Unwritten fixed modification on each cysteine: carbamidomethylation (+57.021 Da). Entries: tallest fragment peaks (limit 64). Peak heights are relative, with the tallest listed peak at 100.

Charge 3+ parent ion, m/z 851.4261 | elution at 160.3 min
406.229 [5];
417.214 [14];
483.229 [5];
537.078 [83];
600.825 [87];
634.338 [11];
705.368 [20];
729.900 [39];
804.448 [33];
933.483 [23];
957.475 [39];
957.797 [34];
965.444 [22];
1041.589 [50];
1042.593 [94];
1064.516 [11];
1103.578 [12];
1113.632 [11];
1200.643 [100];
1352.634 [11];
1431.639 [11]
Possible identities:
1. SNHGPLVMEVNSSPGLEGIEVTTGK (confidence 90%)
Modifications: none | Calculated monoisotopic mass: 2551.2588 Da | Precursor error: -0.9 ppm | Matched intensity: 48% | Cleavages seen: 9 of 24
Peak assignments:
406.229 [5] y4;
417.214 [14] unassigned;
483.229 [5] b9++;
537.078 [83] unassigned;
600.825 [87] y12++;
634.338 [11] y6;
705.368 [20] b7;
729.900 [39] unassigned;
804.448 [33] y8;
933.483 [23] y9;
957.475 [39] unassigned;
957.797 [34] unassigned;
965.444 [22] b9;
1041.589 [50] unassigned;
1042.593 [94] unassigned;
1064.516 [11] b10;
1103.578 [12] y11;
1113.632 [11] unassigned;
1200.643 [100] y12;
1352.634 [11] b13;
1431.639 [11] unassigned

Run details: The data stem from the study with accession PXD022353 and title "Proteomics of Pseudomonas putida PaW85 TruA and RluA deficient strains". The sample was prepared from Pseudomonas putida KT2440. The sample: strain: PaW85 (KT2440 isogenic); material: whole cells; genotype: wild type; medium: M9 glucose + casamino acids; time: mid-log phase. Digestion enzyme: trypsin. MS used: LTQ Orbitrap XL.